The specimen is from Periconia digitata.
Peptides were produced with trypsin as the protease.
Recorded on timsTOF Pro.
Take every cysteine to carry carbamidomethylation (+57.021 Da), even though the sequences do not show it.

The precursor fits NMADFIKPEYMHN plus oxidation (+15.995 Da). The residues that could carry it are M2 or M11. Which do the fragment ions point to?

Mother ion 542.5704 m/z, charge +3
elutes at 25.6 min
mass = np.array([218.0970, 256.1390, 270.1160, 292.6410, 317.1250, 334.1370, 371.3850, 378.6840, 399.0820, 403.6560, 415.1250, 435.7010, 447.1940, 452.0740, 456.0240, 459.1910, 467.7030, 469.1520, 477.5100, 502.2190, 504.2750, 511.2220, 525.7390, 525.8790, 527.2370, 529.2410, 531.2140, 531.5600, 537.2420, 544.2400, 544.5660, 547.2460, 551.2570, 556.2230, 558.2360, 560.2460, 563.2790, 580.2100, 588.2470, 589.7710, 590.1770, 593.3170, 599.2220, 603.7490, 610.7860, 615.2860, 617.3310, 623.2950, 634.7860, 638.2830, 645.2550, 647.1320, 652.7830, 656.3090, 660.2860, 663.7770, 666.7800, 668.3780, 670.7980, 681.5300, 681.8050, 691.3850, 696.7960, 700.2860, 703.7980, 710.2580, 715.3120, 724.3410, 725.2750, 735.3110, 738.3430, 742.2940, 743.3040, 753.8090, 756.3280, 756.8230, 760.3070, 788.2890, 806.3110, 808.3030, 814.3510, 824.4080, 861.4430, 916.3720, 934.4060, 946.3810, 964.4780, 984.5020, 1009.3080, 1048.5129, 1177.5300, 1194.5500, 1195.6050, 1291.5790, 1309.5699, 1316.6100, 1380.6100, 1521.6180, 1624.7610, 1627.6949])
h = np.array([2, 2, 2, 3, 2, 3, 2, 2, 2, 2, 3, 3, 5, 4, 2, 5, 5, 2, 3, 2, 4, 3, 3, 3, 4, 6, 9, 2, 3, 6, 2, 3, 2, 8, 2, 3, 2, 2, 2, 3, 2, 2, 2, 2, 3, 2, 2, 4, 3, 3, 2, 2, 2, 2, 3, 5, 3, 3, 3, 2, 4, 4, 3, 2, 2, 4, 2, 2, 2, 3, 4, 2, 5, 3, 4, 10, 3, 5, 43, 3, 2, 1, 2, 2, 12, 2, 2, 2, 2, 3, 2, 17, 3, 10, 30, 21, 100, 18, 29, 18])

The site of modification is M11; the peptide is NMADFIKPEYM[+15.9949]HN. The modification must be on M11, not on M2, to fit y6+ at 806.3110, y10+ at 1309.5699 and y11+ at 1380.6100.

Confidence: 0.99
Annotated peaks: 270.1160 y2+, 580.2100 y4+, 806.3110 y6+, 403.6560 y6++, 934.4060 y7+, 467.7030 y7++, 1194.5500 y9+, 1309.5699 y10+, 1380.6100 y11+, 756.3280 y12++, 317.1250 b3+, 645.2550 y5-CH4SO+, 788.2890 y6-H2O+, 435.7010 y7-CH4SO++, 459.1910 y7-NH3++, 1177.5300 y9-NH3+, 1291.5790 y10-H2O+, 1316.6100 y11-CH4SO+, 681.8050 y11-H2O++, 415.1250 b4-NH3+, 218.0970 a2+, 334.1370 internal ADF, 504.2750 internal DFIK